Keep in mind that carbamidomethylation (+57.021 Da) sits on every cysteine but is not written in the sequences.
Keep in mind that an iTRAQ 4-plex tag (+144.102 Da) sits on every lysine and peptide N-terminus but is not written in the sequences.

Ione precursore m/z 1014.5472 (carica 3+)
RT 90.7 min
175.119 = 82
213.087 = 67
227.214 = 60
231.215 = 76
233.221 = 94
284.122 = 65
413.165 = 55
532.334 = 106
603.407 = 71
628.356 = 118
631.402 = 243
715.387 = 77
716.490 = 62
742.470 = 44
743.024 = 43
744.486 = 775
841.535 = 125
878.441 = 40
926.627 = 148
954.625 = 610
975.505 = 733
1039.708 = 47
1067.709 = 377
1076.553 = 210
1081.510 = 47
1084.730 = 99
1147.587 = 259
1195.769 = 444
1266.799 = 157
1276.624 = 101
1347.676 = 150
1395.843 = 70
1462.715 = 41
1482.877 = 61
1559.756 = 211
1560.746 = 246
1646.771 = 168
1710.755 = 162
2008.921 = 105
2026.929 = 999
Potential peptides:
- DKVLPLLQAESPDAEATPYSPWGIR, probability 0.99
Modified residues: only the fixed ones | Elemental formula: C133[13C]6H217N33[15N]2O41 | Calculated monoisotopic mass: 3040.6113 Da | Mass error: +2.8 ppm | Intensity explained: 74% | Bond coverage: 20 of 24 | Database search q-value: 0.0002 | Protein match: RsmB/NOP family class I SAM-dependent RNA methyltransferase (rsmB_2, A0A1D3H0M7) | Protein positions: 163-187 | Species: Neisseria gonorrhoeae | Measured neutral mass: 3040.620 Da
Peak identities: y1 (175.119) | int(PD) (213.087) | int(PDA) (284.122) | int(PDAE) (413.165) | b2 (532.334) | a3 (603.407) | y5 (628.356) | b3 (631.402) | y6 (715.387) | a4 (716.490) | b4 (744.486) | b5 (841.535) | y7 (878.441) | a6 (926.627) | b6 (954.625) | y8 (975.505) | a7 (1039.708) | b7 (1067.709) | y9 (1076.553) | y10 (1147.587) | b8 (1195.769) | b9 (1266.799) | y11 (1276.624) | y12 (1347.676) | b10 (1395.843) | y13 (1462.715) | b11 (1482.877) | y14 (1559.756) | y15 (1646.771)

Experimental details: The biological source of the sample is Neisseria gonorrhoeae. Sample conditions: material: cells; medium: GC agar; time: 20 h growth; extract: whole-cell lysate, tryptic peptides; itraq channels: reference strain ATCC 49226 (114) and three cephalosporin-resistant clinical isolates (115, 116, 117). The digesting enzyme was trypsin. Recorded on Q Exactive.